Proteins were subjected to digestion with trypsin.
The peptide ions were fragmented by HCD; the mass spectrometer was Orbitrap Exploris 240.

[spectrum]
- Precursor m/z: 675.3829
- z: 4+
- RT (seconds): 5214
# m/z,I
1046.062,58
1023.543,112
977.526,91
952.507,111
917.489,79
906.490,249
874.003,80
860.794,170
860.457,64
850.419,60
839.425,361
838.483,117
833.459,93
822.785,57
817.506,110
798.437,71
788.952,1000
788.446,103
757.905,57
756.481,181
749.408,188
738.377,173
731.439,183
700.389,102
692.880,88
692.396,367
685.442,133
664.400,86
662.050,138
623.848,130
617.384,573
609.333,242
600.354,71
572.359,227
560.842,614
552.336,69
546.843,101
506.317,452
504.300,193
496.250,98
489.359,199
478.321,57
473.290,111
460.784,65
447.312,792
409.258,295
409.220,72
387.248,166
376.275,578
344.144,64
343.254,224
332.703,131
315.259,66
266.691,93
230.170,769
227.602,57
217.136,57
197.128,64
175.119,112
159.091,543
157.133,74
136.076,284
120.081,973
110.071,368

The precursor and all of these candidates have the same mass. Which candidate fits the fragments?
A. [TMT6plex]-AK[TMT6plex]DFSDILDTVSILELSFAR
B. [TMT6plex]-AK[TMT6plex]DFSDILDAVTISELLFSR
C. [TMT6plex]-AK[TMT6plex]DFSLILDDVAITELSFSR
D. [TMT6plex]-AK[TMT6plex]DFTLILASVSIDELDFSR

Option: C; peptide: [TMT6plex]-AK[TMT6plex]DFSLILDDVAITELSFSR. Matches among the b and y ions: 5 for A, 6 for B, 17 for C and 4 for D.

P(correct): 99%
Marked peaks: {"y1": 175.119, "y3": 409.220, "y4": 496.250, "y5": 609.333, "y6": 738.377, "y7": 839.425, "y8": 952.507, "y9": 1023.543, "b3(2+)": 387.248, "b4(2+)": 460.784, "b5(2+)": 504.300, "b6(2+)": 560.842, "b7(2+)": 617.384, "b9(2+)": 731.439, "b10(2+)": 788.952, "b11(2+)": 838.483, "b12(2+)": 874.003, "LDD internal": 344.144, "imm(F)": 120.081, "cleaved tag": 230.170}
Likely interfering peptide: [TMT6plex]-LYWVDAFFDK[TMT6plex]IEHSNLDGLDRK[TMT6plex] (5+, m/z 674.57): y1 376.275, b2 506.317, b3 692.396, y5 817.506, b5 906.490, b6 977.526